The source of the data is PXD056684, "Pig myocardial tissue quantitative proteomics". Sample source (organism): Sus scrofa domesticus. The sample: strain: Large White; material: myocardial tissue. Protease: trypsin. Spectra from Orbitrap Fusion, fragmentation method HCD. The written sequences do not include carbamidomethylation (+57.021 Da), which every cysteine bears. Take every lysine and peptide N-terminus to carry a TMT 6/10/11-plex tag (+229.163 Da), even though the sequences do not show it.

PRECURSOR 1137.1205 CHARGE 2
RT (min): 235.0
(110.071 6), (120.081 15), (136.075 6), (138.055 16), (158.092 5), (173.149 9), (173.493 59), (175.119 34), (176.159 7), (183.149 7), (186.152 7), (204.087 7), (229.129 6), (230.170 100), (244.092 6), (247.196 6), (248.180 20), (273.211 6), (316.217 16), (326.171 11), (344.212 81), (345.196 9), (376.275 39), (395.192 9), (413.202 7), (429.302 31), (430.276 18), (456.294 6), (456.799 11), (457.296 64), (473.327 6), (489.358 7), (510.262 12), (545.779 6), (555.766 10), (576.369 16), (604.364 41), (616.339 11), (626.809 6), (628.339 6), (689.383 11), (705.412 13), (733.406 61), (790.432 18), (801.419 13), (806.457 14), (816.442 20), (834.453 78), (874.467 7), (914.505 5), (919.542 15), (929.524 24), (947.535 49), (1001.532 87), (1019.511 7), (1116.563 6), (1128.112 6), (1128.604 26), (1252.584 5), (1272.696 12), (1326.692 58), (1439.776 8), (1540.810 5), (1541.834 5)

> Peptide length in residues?
The peptide has 19 residues.

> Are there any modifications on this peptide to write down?
No modifications to list.

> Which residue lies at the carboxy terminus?
R, arginine.

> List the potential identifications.
  NLFETLPLDSIGQGEALAR	very high

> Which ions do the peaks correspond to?
| m/z | ion |
|---|---|
| 120.08 | immonium F |
| 158.09 | y1-NH3 |
| 175.12 | y1 |
| 229.13 | y2-NH3 |
| 230.17 | cleaved tag |
| 316.22 | a1 |
| 326.17 | int. PLD |
| 344.21 | b1 |
| 413.20 | int. PLDS |
| 429.30 | a2 |
| 430.28 | y4 |
| 457.30 | b2 |
| 576.37 | a3 |
| 604.36 | b3 |
| 616.34 | y6 |
| 705.41 | a4 |
| 733.41 | b4 |
| 801.42 | y8 |
| 806.46 | a5 |
| 816.44 | b5-H2O |
| 834.45 | b5 |
| 914.51 | y9 |
| 919.54 | a6 |
| 929.52 | b6-H2O |
| 947.54 | b6 |
| 1001.53 | y10 |
| 1116.56 | y11 |
| 1128.11 | precursor-H2O^2 |
| 1128.60 | precursor-NH3^2 |
| 1272.70 | b9 |
| 1326.69 | y13 |
| 1439.78 | y14 |

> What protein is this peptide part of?
Cardiomyopathy associated 1 (CMYA1, B8LFE3), residues 447 to 465; it is shared, with other genes numbering 1.

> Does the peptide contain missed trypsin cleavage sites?
Missed cleavages: none.

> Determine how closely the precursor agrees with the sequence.
From the calculated m/z, 1137.1206, an error of -0.1 ppm follows.